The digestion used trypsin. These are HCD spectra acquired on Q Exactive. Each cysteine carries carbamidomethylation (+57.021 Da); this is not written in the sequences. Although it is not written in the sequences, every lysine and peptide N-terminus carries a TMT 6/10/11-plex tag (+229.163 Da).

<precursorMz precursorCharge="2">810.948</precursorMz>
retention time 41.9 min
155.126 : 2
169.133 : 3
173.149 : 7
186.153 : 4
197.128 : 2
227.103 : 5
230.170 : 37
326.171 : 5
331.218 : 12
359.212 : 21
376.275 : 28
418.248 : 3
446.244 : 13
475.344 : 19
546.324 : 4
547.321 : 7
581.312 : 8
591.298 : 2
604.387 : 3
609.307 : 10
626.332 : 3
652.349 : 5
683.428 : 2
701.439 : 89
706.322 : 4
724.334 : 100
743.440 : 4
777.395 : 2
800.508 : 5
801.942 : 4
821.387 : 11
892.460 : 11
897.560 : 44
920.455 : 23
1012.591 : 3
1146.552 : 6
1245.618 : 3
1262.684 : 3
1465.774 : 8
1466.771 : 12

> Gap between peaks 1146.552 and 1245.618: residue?
Difference 99.066, in line with valine (V) (residue mass 99.068).

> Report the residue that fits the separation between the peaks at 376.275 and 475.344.
Difference 99.069, in line with valine (V) (residue mass 99.068).

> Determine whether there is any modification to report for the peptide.
Negative.

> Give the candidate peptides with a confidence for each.
ESYDPVPEVK
Estimated probability: 99%

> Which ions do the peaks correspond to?
internal-PV-CO 169.133, internal-PV 197.128, internal-PE 227.103, intact tag 230.170, internal-VPE 326.171, a1 331.218, b1 359.212, y1 376.275, a2 418.248, b2 446.244, y2 475.344, a3 581.312, b3-H2O 591.298, y3 604.387, b3 609.307, y4-H2O 683.428, y4 701.439, b4-H2O 706.322, b4 724.334, y5 800.508, p-H2O++ 801.942, b5 821.387, a6 892.460, y6 897.560, b6 920.455, y7 1012.591, b8 1146.552, b9 1245.618, y9 1262.684